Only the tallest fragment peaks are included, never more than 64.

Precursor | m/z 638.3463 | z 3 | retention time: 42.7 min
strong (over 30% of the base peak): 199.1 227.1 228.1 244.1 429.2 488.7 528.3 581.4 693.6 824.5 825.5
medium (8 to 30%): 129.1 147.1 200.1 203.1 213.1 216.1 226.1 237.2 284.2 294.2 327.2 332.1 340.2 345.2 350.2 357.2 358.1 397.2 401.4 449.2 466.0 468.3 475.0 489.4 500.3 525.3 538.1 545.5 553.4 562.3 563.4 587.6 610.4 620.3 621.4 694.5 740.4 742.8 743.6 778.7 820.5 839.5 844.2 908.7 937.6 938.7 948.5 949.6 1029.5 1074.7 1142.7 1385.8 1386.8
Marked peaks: y1+ = 147.1; y2+ = 244.1; y3+ = 357.2; y7+ = 824.5; y8+ = 937.6; y9+ = 1074.7; y9++ = 538.1; y10++ = 587.6; y12+ = 1385.8; y12++ = 693.6; y14++ = 778.7; y15++ = 844.2; y16++ = 908.7; b2+ = 227.1; b3+ = 358.1; b4+ = 429.2; b5+ = 528.3; b7+ = 740.4; b8+ = 839.5; b9++ = 488.7; b10++ = 545.5; y1-H2O+ = 129.1; y2-H2O+ = 226.1; y4-NH3+ = 468.3; y5-NH3+ = 581.4; a2+ = 199.1; b3-H2O+ or y3-NH3+ = 340.2; y7+ iso1 = 825.5; y8+ iso1 = 938.7; y12+ iso1 = 1386.8
What it could be:
  PEMAVPDVHLPELQLPK - 99%
Modifications: none
Molecular formula: C87H141N21O25S
Mass error: +2.2 ppm
Explained intensity: 64%
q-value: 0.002
Protein match: Periaxin (Prx, O55103)
Protein positions: 597-613
Protein's organism: Mus musculus
Precursor neutral mass: 1912.017 Da

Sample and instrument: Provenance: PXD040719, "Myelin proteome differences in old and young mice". Sample organism: Mus musculus. Recorded for this sample: strain: C57BL/6J; material: sciatic nerve myelin fraction (pooled nerves); extract: myelin isolated by sucrose gradient ultracentrifugation. Protease used: trypsin. Note that the data were acquired on Orbitrap Fusion Lumos with HCD fragmentation. Low-resolution MS/MS; allow 0.5 m/z on fragment masses.